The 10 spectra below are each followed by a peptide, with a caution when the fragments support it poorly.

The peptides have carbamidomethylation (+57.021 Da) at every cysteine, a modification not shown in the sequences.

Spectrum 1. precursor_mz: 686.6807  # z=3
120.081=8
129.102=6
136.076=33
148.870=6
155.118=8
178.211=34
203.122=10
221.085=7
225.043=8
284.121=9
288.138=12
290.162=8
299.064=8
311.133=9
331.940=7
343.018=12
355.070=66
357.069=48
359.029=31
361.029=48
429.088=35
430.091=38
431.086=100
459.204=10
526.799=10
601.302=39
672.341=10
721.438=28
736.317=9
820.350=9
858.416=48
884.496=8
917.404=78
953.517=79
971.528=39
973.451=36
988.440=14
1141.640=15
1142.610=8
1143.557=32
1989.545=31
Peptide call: ALRPPSVYSVAPTADVDHY (good)
Mods: none; Monoisotopic mass: 2057.0218 Da; Bond coverage: 6 of 18; Residues whose order the peaks leave open: A1-V7, T13-Y19
Peak assignments:
- b9-H2O, 953.52
- y8, 917.40
- b9, 971.53
- Imm-Y, 136.08
- b7, 721.44
- b11, 1141.64
- y9, 988.44
- b10-H2O²⁺, 526.80
- y8²⁺, 459.20
- y7, 820.35
- b8, 884.50

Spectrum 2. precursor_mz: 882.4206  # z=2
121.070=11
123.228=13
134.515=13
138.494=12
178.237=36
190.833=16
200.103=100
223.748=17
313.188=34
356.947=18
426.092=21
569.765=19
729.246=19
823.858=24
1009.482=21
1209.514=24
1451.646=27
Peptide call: AQILETYSQFM[Oxidation]SMAK (speculative); AQILETYSQFMSM[Oxidation]AK (speculative)
Peak assignments (first sequence):
- b2, 200.10
- b3, 313.19
- y12, 1451.65
- y10, 1209.51

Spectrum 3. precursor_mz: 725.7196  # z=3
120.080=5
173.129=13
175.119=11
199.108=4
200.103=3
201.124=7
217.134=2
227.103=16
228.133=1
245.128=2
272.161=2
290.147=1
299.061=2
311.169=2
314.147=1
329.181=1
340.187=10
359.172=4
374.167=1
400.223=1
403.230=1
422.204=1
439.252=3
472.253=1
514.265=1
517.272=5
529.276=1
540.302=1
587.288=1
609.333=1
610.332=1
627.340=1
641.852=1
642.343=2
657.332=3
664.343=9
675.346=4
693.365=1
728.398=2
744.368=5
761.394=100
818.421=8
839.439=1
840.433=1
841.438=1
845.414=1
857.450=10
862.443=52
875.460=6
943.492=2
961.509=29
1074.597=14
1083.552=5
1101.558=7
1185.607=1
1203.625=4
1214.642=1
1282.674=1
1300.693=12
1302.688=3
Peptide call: SIAQNLTFPELVTPFNIDR (firm)
Mods: none; Monoisotopic mass: 2174.1372 Da; Bond coverage: 17 of 18; Residues whose order the peaks leave open: S1-I2
Peak assignments:
- y6, 761.39
- y7, 862.44
- y8, 961.51
- int PE, 227.10
- y9, 1074.60
- a2, 173.13
- y11, 1300.69
- y1, 175.12
- b8-H2O, 857.45
- int PEL, 340.19
- y5, 664.34
- b2, 201.12
- b10, 1101.56
- b8, 875.46
- y6-NH3, 744.37
- Imm-F, 120.08
- y4, 517.27
- b10-H2O, 1083.55
- y10, 1203.63
- int TP, 199.11
- int PFN, 359.17
- int AQ, 200.10
- y11-NH3²⁺, 642.34
- int FP, 245.13
- b7, 728.40
- b3, 272.16
- int NLT-H2O, 311.17
- int FP-CO, 217.13
- y8-H2O, 943.49
- b6, 627.34
- y8-H2O²⁺, 472.25
- y11-H2O, 1282.67
- int AQN, 314.15
- int PELVT, 540.30
- b4, 400.22
- y7-NH3, 845.41
- b6-H2O, 609.33
- int NL, 228.13
- b5, 514.27
- y3, 403.23
- b11, 1214.64
- y2, 290.15
- int NLT, 329.18
- y11-H2O²⁺, 641.85

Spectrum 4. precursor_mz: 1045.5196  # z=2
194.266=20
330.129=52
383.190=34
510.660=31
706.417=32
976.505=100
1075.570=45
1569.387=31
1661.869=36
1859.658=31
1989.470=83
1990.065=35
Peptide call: EAEVSEEQIVNMIEQTIK (tentative)
Peak assignments:
- y8, 976.51
- b3, 330.13
- y9, 1075.57
- y14, 1661.87

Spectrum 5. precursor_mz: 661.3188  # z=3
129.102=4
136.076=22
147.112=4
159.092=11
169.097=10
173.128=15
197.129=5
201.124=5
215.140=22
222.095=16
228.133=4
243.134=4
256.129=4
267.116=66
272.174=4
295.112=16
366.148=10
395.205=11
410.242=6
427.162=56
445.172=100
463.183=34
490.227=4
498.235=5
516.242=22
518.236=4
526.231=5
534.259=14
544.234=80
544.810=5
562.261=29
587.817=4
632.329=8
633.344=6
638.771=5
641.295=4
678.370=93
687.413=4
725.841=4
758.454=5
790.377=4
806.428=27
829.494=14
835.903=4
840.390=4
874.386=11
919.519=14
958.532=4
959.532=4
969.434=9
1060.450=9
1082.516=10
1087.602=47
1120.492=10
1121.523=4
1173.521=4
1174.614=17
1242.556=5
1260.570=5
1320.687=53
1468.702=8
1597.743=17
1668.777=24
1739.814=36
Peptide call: ELAAEEEKLEAQMEYAK (firm)
Mods: none; Monoisotopic mass: 1980.9350 Da; Bond coverage: 9 of 16; Residues whose order the peaks leave open: E1-L2, E6-K8, A11-Q12, M13-A16
Peak assignments:
- y15, 1739.81
- y14, 1668.78
- a2, 215.14
- Imm-Y, 136.08
- y13, 1597.74
- b15-NH3²⁺, 874.39
- y9, 1082.52
- y8, 969.43
- y12, 1468.70
- y2-NH3, 201.12
- y1, 147.11
- y7, 840.39
- y1-H2O, 129.10
- y5, 641.30
- b2, 243.13
- y12-H2O²⁺, 725.84

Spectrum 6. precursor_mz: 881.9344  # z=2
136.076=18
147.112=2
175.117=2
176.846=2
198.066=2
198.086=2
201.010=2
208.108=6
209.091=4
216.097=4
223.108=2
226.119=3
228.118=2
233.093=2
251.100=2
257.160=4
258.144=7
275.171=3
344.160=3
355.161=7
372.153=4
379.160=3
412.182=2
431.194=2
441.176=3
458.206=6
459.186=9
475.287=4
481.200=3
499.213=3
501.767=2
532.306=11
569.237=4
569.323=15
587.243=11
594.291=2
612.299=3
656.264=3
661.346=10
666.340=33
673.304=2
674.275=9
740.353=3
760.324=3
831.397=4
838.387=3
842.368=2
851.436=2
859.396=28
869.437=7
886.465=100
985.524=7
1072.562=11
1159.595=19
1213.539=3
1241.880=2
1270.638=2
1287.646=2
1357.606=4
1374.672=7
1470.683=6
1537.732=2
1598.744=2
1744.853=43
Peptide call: QPYSQSSVPQEGSIQK (firm)
Mods: none; Monoisotopic mass: 1761.8533 Da; Bond coverage: 12 of 15; Species: Trichoplusia ni; Residues whose order the peaks leave open: Q1-P2, P9-Q10, S13-I14
Peak assignments:
- y8, 886.47
- b8-H2O, 859.40
- y11, 1159.60
- Imm-Y, 136.08
- y5, 532.31
- y10, 1072.56
- b5-NH3, 587.24
- y6, 661.35
- b6-NH3, 674.28
- b4-NH3, 459.19
- y9, 985.52
- int PQE, 355.16
- y2-NH3, 258.14
- y13, 1374.67
- y8-NH3, 869.44
- b4-H2O, 458.21
- b2-H2O, 208.11
- b14-H2O, 1470.68
- b3-NH3, 372.15
- y4, 475.29
- int SQ, 216.10
- b13-H2O, 1357.61
- y2-H2O, 257.16
- b2-NH3, 209.09
- y2, 275.17
- b7-H2O, 760.32
- int YSQ, 379.16
- int PQEGSI, 612.30
- b2, 226.12
- b11-H2O, 1213.54
- int PQEGS, 499.21
- int YS, 251.10
- int PQEG, 412.18
- y12-NH3, 1270.64
- y14, 1537.73
- y12, 1287.65
- int YS-H2O, 233.09
- b15-H2O, 1598.74
- b6-H2O, 673.30
- y1, 147.11
- int SQ-H2O, 198.09
- int YS-CO, 223.11

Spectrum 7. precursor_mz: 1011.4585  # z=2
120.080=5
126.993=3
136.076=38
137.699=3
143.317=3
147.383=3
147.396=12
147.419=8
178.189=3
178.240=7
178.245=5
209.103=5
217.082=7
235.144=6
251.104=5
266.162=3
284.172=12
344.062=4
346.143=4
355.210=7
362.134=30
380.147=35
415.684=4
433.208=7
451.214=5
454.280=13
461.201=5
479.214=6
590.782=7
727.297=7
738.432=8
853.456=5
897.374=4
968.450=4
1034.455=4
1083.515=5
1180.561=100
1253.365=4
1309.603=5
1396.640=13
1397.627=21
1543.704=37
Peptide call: ESYVFSEPDDDGNIVAHK (firm)
Mods: none; Monoisotopic mass: 2020.9014 Da; Bond coverage: 12 of 17; Species: Trichoplusia ni; Residues whose order the peaks leave open: E1-S2, G12-I14, H17-K18
Peak assignments:
- y11, 1180.56
- Imm-Y, 136.08
- y14, 1543.70
- b3, 380.15
- b3-H2O, 362.13
- y13, 1396.64
- y4, 454.28
- y2, 284.17
- y7, 738.43
- b2, 217.08
- y11²⁺, 590.78
- y3, 355.21
- b4, 479.21
- y8, 853.46
- Imm-F, 120.08
- y10, 1083.52
- y12, 1309.60
- int AH, 209.10
- b4-H2O, 461.20
- int SY, 251.10
- y2-H2O, 266.16

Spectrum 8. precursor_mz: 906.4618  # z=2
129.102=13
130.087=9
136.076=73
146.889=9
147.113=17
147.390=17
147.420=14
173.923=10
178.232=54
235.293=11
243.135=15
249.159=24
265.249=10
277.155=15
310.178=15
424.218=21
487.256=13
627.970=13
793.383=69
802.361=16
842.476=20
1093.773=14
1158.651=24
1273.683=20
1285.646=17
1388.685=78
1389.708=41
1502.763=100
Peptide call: YLTSVRPLLDDDNYK (good)
Mods: none; Monoisotopic mass: 1810.9101 Da; Bond coverage: 6 of 14; Species: Trichoplusia ni; Residues whose order the peaks leave open: Y1-L2, T3-D10
Peak assignments:
- b13, 1502.76
- b12, 1388.69
- Imm-Y, 136.08
- a2, 249.16
- b10, 1158.65
- y3, 424.22
- b11, 1273.68
- y1, 147.11
- y2, 310.18
- b2, 277.16
- y1-H2O, 129.10
- y1-NH3, 130.09

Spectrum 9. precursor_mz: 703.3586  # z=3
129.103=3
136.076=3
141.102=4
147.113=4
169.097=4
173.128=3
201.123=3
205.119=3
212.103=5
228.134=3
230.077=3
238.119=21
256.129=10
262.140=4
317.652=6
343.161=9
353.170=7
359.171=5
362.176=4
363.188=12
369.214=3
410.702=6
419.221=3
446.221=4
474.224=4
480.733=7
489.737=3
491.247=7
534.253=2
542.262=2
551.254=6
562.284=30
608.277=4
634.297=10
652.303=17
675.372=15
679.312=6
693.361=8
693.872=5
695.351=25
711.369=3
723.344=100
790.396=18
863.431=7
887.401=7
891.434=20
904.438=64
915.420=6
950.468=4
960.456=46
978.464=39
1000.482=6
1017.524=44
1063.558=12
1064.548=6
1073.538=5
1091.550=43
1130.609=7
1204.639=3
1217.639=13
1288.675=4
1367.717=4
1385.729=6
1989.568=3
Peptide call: RSSGYTAPASLLNDIAQTDK (firm)
Mods: none; Monoisotopic mass: 2107.0546 Da; Bond coverage: 15 of 19; Residues whose order the peaks leave open: R1-Y5
Peak assignments:
- b7, 723.34
- y8, 904.44
- b10-H2O, 960.46
- y9, 1017.52
- b11, 1091.55
- b10, 978.46
- y5, 562.28
- a7, 695.35
- int PAS-H2O, 238.12
- b9, 891.43
- y7, 790.40
- b6, 652.30
- y6, 675.37
- y11, 1217.64
- a11, 1063.56
- y3, 363.19
- int PAS, 256.13
- b6-H2O, 634.30
- int LND, 343.16
- b10-H2O²⁺, 480.73
- y4, 491.25
- y10, 1130.61
- b7-H2O²⁺, 353.17
- b5, 551.25
- b8²⁺, 410.70
- y13, 1385.73
- b6-H2O²⁺, 317.65
- b11-H2O, 1073.54
- b9²⁺, 446.22
- int AP, 169.10
- int AP-CO, 141.10
- a10, 950.47
- y12, 1288.68
- y1, 147.11
- y4-NH3, 474.22
- y13-H2O, 1367.72
- b7²⁺, 362.18
- y2, 262.14
- y1-H2O, 129.10
- int ND, 230.08
- b10²⁺, 489.74
- int SL-CO, 173.13
- int SL, 201.12
- int PASL, 369.21
- int LN, 228.13
- Imm-Y, 136.08
- b12, 1204.64

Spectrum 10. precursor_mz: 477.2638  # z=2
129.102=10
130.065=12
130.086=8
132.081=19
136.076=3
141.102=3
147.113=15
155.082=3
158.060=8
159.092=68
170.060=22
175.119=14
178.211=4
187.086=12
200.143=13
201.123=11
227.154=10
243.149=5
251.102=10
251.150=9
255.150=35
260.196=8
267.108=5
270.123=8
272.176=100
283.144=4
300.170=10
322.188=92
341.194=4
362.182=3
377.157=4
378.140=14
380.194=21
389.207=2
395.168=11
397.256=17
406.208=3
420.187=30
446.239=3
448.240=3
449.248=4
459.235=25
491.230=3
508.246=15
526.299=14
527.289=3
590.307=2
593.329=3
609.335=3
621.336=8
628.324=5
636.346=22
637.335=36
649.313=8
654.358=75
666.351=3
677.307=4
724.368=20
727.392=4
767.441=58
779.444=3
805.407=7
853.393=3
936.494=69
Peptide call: WIQEHLK (firm)
Mods: none; Monoisotopic mass: 952.5131 Da; Bond coverage: 6 of 6; Residues whose order the peaks leave open: none
Peak assignments:
- a2, 272.18
- y5, 654.36
- Imm-W, 159.09
- y6, 767.44
- y5-NH3, 637.34
- y5-H2O, 636.35
- int EHL, 380.19
- y3, 397.26
- y1, 147.11
- y4, 526.30
- int QEH, 395.17
- b2, 300.17
- y1-H2O, 129.10
- int HL, 251.15
- y2, 260.20
- y1-NH3, 130.09
- int EH, 267.11
- int QEH-H2O, 377.16
- b5-NH3, 677.31
- int EHL-H2O, 362.18

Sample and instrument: The study's record names Spodoptera frugiperda and Trichoplusia ni. Protein digestion was performed with trypsin. Where isotope peaks gave a fragment's charge, it was converted to its singly charged m/z.